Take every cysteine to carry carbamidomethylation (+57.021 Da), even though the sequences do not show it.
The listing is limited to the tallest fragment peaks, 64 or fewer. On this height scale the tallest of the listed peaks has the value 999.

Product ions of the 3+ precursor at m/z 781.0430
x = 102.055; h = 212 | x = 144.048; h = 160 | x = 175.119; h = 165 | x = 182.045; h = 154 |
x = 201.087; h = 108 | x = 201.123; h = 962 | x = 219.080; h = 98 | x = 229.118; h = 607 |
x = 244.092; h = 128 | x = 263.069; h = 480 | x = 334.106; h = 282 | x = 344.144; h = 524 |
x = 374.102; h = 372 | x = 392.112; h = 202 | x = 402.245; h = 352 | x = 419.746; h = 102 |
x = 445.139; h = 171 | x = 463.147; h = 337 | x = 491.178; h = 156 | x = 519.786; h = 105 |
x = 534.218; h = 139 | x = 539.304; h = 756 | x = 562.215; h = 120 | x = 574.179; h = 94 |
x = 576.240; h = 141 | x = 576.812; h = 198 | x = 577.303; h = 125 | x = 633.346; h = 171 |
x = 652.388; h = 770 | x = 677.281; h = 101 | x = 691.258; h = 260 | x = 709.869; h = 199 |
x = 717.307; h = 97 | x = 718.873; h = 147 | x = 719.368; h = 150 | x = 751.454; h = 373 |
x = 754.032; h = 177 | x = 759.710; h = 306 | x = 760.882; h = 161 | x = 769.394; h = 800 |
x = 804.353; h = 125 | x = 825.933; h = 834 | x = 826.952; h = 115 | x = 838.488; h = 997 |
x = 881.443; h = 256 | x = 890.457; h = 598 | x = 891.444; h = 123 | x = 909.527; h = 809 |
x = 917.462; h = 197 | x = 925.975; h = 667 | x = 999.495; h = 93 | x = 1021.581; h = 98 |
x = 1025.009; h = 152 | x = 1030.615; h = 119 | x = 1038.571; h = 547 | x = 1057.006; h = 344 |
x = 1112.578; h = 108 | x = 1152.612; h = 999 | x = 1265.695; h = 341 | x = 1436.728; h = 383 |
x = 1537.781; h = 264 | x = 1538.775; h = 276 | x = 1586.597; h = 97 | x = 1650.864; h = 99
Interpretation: LEDMAMM[Oxidation]THLNEASVLHNLR (leaning) or LEDMAM[Oxidation]MTHLNEASVLHNLR (doubtful) or LDEMAMM[Oxidation]THLNEASVLHNLR (doubtful)
Protein match: Myosin-7B (MYH7B, A7E2Y1)
Marked peaks (top candidate): y1 (175.119), y3 (402.245), y4 (539.304), y5 (652.388), y6 (751.454), y7 (838.488), y7^2+ (419.746), y8 (909.527), y9 (1038.571), y9^2+ (519.786), y10 (1152.612), y10^2+ (576.812), y11 (1265.695), y11^2+ (633.346), y14^2+ (825.933), y15^2+ (891.444), prec-CH4SO^3+ (759.710), imm. E (102.055)

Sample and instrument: Sample source (organism): Homo sapiens. Fragmentation was done with HCD.